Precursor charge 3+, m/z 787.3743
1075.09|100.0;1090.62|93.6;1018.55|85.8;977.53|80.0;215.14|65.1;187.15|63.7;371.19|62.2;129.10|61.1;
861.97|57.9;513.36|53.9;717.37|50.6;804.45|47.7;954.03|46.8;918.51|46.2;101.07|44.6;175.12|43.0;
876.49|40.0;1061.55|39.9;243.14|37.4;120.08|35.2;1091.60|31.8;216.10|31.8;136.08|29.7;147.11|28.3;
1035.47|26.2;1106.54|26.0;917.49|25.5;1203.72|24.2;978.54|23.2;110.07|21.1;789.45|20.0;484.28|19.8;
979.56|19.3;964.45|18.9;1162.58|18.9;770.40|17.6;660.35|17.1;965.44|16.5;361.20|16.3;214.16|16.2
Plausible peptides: {"SQYPHFSYSTTGSSINELWR": 0.90}
Mods: none; Formula: C106H150N28O34; Theoretical neutral mass: 2359.0869 Da; Error: +6.0 ppm; Bonds covered: 7 of 19; Protein match: Ferrochelatase, mitochondrial (HEM15, P16622); Residues: 161-180; Taxon: Saccharomyces cerevisiae; Neutral mass: 2359.101 Da; Order taken from the database: S1-Q2, Y3-T10, G12-S13, S14-I15, N16-L18
Annotation:
ion	m/z
immonium Q	101.07
immonium H	110.07
immonium F	120.08
immonium Y	136.08
y1	175.12
b2	216.10
y2	361.20
y5	717.37
y7	917.49
y9	1061.55
y10	1162.58

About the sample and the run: Sample from Saccharomyces cerevisiae. Sample details: material: mitochondria; genotype: fmp40 deletion; method: Orbitrap Exploris 480, DDA positive mode. The sample was digested using trypsin. These are HCD spectra.